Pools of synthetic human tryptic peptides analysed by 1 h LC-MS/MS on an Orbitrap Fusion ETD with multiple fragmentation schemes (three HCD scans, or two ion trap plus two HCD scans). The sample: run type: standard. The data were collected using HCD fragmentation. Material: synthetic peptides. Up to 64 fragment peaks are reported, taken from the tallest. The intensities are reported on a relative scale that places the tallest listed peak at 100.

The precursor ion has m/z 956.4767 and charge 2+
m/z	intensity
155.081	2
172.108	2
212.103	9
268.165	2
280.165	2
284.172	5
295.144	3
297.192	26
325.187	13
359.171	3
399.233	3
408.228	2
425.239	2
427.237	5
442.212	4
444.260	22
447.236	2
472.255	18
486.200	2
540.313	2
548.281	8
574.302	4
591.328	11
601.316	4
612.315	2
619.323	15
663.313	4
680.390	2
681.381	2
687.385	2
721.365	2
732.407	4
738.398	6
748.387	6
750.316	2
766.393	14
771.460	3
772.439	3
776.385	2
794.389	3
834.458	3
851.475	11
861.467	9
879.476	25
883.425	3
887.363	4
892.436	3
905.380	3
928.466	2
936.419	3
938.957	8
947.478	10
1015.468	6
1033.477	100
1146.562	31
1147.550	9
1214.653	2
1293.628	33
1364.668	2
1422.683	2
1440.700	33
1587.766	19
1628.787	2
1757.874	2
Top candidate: GPGLFFFLPC(cam)LDTYHK (99%)
Mods: carbamidomethylation on C10
Formula: C93H130N20O22S
Monoisotopic mass: 1910.9389 Da
Error: -0.0 ppm
Share of listed intensity explained: 86%
Cleavages seen: 13 of 15
Residues the ladder does not order: G1-P2, C10-L11
Ion assignments:
155.081	2	b2
172.108	2	?
212.103	9	b3
268.165	2	internal PGL
280.165	2	?
284.172	5	y2
295.144	3	internal FF
297.192	26	a4
325.187	13	b4
359.171	3	?
399.233	3	?
408.228	2	internal LFF
425.239	2	?
427.237	5	?
442.212	4	internal FFF
444.260	22	a5
447.236	2	y3
472.255	18	b5
486.200	2	internal PC(cam)LD
540.313	2	?
548.281	8	y4
574.302	4	?
591.328	11	a6
601.316	4	b6-H2O
612.315	2	?
619.323	15	b6
663.313	4	y5
680.390	2	?
681.381	2	?
687.385	2	?
721.365	2	?
732.407	4	?
738.398	6	a7
748.387	6	b7-H2O
750.316	2	internal PC(cam)LDTY
766.393	14	b7
771.460	3	?
772.439	3	?
776.385	2	?
794.389	3	y12++
834.458	3	?
851.475	11	a8
861.467	9	b8-H2O
879.476	25	b8
883.425	3	b15++
887.363	4	?
892.436	3	?
905.380	3	?
928.466	2	?
936.419	3	y7
938.957	8	?
947.478	10	prec-H2O++
1015.468	6	y8-H2O
1033.477	100	y8
1146.562	31	y9
1147.550	9	?
1214.653	2	?
1293.628	33	y10
1364.668	2	b12
1422.683	2	y11-H2O
1440.700	33	y11
1587.766	19	y12
1628.787	2	b14
1757.874	2	y14